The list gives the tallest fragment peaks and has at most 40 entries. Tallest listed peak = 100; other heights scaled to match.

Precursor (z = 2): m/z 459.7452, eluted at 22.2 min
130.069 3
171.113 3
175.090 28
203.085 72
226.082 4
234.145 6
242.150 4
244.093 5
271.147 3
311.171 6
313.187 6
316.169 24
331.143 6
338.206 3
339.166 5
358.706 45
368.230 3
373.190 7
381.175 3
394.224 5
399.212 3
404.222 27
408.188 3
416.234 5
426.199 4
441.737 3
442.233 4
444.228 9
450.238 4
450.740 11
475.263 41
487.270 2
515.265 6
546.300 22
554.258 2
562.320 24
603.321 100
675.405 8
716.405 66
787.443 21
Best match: MALGAAGATR, probability 0.99
Molecular formula: C37H67N13O12S; Calculated monoisotopic mass: 917.4753 Da; Mass error: +0.6 ppm; Matched intensity: 83%; Neutral mass: 917.476 Da
Peak labels: 404.222 y4, 475.263 y5, 546.300 y6, 603.321 y7, 716.405 y8, 358.706 y8^2, 787.443 y9, 394.224 y9^2, 203.085 b2, 316.169 b3, 373.190 b4, 444.228 b5, 515.265 b6, 175.090 a2, 416.234 a5, 487.270 a6, 450.740 precursor-H2O^2, 171.113 internal LG, 242.150 internal ALG, 313.187 internal ALGA

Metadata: The sample: run type: standard. The technique used to fragment the peptides was HCD. Sample: chemically synthesised peptides.